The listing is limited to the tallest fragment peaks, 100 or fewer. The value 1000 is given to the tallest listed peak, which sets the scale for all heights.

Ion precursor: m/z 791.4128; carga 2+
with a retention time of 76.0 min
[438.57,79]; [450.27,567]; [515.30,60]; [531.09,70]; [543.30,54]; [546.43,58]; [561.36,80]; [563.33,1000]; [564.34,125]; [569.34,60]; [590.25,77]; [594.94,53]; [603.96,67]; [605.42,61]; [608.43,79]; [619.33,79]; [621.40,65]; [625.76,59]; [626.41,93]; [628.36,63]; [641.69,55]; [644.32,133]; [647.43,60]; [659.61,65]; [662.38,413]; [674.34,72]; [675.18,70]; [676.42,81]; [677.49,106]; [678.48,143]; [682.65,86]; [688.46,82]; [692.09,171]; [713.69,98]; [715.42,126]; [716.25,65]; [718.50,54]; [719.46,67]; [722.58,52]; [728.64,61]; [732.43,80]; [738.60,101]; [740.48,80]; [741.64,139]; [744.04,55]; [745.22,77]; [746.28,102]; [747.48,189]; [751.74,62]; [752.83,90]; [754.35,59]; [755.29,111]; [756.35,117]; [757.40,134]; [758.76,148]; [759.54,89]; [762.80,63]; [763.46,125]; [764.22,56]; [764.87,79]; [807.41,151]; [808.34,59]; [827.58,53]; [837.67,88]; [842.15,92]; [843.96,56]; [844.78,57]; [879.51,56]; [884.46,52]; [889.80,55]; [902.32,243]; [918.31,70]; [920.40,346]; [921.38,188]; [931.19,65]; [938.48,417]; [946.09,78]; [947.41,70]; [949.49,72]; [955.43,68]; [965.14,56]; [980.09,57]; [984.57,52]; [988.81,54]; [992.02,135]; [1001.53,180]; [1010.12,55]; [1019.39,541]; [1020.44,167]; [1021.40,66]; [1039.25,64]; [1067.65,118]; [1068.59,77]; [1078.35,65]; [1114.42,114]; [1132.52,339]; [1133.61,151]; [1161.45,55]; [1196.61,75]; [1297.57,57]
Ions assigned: 450.27 is y3 +FQR, 563.33 is y4 +L, 662.38 is y5 +V, 938.48 is y7 +YL, 1067.65 is y8 +E, 1196.61 is y9 +E, 1297.57 is y10 +T, 515.30 is b4, 644.32 is b5 +E, 807.41 is b6 +Y, 920.40 is b7 +L, 1019.39 is b8 +V, 1132.52 is b9 +L, 626.41 is b5-18, 902.32 is b7-18, 1001.53 is b8-18, 1114.42 is b9-18, 564.34 is y4 13C, 808.34 is b6 13C, 921.38 is b7 13C, 1020.44 is b8 13C, 1068.59 is y8 13C, 1133.61 is b9 13C
Suggested sequence: [+42.0106]-ELTEEYLVLFQR [85%]; or something else [15%]
Modified residues: acetylation on the N-terminus
Theoretical neutral mass: 1580.8086 Da
Precursor mass error: +1.5 ppm
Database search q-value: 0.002
Protein match: pyruvate, phosphate dikinase (TCDM_00696, V5BBD4)
Residues: 184-195
Protein's organism: Trypanosoma cruzi
Neutral mass: 1580.811 Da
Order taken from the database: E1-L2, F10-R12

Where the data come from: Source species: Trypanosoma cruzi Dm28c. Sample details: strain: Dm28c; treatment: pull-down bait TcSub2. The enzyme used for digestion was trypsin. Data were collected on LTQ Orbitrap XL ETD. Fragments were measured at unit resolution, so match them within 0.5 m/z.